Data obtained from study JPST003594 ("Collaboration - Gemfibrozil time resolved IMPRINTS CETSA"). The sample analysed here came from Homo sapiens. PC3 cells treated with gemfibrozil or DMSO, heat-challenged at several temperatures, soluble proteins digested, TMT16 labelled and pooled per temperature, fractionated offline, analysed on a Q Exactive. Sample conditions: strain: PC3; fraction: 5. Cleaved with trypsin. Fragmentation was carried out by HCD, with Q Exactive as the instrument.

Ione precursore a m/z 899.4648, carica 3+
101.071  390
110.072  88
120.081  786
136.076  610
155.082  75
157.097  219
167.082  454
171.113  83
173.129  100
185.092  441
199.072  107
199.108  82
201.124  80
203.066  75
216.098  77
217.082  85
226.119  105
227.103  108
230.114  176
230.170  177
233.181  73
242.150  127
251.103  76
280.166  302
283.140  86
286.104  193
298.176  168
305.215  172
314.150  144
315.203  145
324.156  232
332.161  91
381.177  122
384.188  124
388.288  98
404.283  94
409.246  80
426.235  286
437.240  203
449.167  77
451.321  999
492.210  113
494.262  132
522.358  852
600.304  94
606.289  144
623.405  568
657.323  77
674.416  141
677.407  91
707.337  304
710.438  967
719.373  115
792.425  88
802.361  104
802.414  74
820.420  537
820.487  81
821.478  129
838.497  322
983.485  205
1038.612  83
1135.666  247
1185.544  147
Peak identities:
mz,ion
451.321,y1+ +K[+304.2071]
522.358,y2+ +A
623.405,y3+ +T
710.438,y4+ +S
838.497,y5+ +Q
1038.612,y7+ +SL
1135.666,y8+ +P
199.108,b2+ +TP
384.188,b4+ +QG
707.337,b7+ +PPE
820.420,b8+ +I
983.485,b9+ +Y
1185.544,b11+ +SD
820.487,y5-H2O+
821.478,y5-NH3+
802.414,b8-H2O+
171.113,a2+
792.425,a8+
155.082,int. GP
157.097,int. PS-CO
167.082,int. PS-H2O
173.129,int. SL-CO
185.092,int. PS
199.072,int. DT-H2O
201.124,int. SL
203.066,int. SD
216.098,int. QS
217.082,int. DT
226.119,int. PQ
227.103,int. PE
230.114,int. TQ
242.150,int. LQ
251.103,int. YS
280.166,int. PSL-H2O
283.140,int. PQG
298.176,int. PSL
314.150,int. FPS-H2O
324.156,int. PPE
332.161,int. FPS
381.177,int. GPPE
426.235,int. PSLQ
437.240,int. PPEI
492.210,int. DTQF
600.304,int. PPEIY
606.289,int. PQGPPE
101.071,immonium Q
120.081,immonium F
136.076,immonium Y
305.215,cleaved tag
Candidates, best first:
1. TPQGPPEIYSDTQFPSLQSTAK[+304.2071]	0.99
Elemental formula: C114[13C]7H187N27[15N]2O40
Mass error: +2.2 ppm
Intensity explained: 88%
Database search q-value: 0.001
Source protein: Protein CDV3 homolog (CDV3, Q9UKY7)
Location: 182-203
Taxon: Homo sapiens
Observed mass: 2695.373 Da